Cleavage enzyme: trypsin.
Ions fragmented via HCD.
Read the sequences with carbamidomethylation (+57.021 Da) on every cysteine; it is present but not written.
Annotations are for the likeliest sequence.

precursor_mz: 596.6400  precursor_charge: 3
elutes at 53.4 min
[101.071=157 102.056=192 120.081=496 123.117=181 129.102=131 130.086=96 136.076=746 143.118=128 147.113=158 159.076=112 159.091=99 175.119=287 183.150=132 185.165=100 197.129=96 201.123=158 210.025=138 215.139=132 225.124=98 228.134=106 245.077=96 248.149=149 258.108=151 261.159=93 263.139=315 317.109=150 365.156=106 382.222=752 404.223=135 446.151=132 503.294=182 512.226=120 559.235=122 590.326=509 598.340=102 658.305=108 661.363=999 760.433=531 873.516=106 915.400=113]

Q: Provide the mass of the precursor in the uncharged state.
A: The value is 1786.898 Da, the product of (m/z − 1.00728) and 3.

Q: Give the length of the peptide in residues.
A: Number of residues: 16.

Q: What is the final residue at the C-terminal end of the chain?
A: Arginine, written R.

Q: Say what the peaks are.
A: 101.071 = Imm-Q, 102.056 = Imm-E, 175.119 = y1, 317.109 = b3, 404.223 = y3, 446.151 = b4, 503.294 = y4, 559.235 = b5, 590.326 = y5, 658.305 = b6, 661.363 = y6, 760.433 = y7, 873.516 = y8, 915.400 = b8

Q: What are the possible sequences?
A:
1. SNDEIVQELVASVQTR (confidence 0.99)